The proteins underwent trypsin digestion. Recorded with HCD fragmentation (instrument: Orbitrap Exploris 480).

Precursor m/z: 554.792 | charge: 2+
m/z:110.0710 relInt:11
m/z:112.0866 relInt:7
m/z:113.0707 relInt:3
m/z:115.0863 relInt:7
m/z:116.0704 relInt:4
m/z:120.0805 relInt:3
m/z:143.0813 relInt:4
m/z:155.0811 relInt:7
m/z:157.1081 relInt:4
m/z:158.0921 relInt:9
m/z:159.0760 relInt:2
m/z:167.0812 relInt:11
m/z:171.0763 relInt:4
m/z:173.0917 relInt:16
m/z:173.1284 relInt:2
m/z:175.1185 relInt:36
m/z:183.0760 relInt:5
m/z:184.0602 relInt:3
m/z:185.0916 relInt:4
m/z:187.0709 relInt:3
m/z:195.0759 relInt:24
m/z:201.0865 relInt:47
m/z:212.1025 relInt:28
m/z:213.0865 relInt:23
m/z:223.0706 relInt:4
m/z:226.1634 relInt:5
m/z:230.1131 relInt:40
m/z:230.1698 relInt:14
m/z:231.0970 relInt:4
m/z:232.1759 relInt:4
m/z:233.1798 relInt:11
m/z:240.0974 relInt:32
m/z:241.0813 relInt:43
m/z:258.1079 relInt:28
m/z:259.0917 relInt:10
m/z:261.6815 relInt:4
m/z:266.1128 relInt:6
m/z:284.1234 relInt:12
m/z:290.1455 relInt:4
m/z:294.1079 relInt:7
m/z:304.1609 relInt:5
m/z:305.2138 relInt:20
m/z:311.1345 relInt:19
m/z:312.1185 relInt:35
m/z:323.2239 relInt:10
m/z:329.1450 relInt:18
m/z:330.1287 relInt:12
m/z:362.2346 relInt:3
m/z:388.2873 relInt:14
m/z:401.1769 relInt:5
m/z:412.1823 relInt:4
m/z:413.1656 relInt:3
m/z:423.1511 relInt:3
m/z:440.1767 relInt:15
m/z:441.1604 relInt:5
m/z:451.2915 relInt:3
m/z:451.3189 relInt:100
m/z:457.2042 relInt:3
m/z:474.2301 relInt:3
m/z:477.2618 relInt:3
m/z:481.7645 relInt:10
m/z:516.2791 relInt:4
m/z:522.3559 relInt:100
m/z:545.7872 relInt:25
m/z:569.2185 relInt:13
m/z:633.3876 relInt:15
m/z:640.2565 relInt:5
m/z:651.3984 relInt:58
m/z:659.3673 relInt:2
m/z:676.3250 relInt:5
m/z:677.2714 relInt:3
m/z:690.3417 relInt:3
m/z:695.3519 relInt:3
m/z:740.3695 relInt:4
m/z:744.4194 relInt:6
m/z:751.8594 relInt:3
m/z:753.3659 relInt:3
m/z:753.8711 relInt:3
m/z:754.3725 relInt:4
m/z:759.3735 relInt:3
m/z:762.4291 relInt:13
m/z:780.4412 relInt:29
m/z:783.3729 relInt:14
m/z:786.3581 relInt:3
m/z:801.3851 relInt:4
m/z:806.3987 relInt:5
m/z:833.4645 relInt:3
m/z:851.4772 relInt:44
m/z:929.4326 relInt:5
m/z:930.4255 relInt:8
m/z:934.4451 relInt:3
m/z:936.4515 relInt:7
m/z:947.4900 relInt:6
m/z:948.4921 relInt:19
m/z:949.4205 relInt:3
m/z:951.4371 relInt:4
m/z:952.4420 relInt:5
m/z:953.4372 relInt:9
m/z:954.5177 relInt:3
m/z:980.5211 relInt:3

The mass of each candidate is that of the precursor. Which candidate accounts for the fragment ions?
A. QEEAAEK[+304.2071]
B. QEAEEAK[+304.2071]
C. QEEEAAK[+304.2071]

Choice B (QEAEEAK[+304.2071]). Matched ions (b and y): 5 for A, 8 for B and 5 for C.

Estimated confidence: 99%
Fragment annotation:
173.0917 → int(EA-CO)
183.0760 → int(EA-H2O)
201.0865 → int(EA)
230.1131 → a2
231.0970 → int(EE-CO)
240.0974 → b2-H2O
241.0813 → b2-NH3
258.1079 → b2
259.0917 → int(EE)
305.2138 → whole tag
311.1345 → b3-H2O
312.1185 → b3-NH3
329.1450 → b3
330.1287 → int(EAE)
440.1767 → b4-H2O
441.1604 → b4-NH3
451.3189 → y1
522.3559 → y2
545.7872 → precursor-H2O 2+
569.2185 → b5-H2O
633.3876 → y3-H2O
640.2565 → b6-H2O
651.3984 → y3
762.4291 → y4-H2O
780.4412 → y4
833.4645 → y5-H2O
851.4772 → y5
980.5211 → y6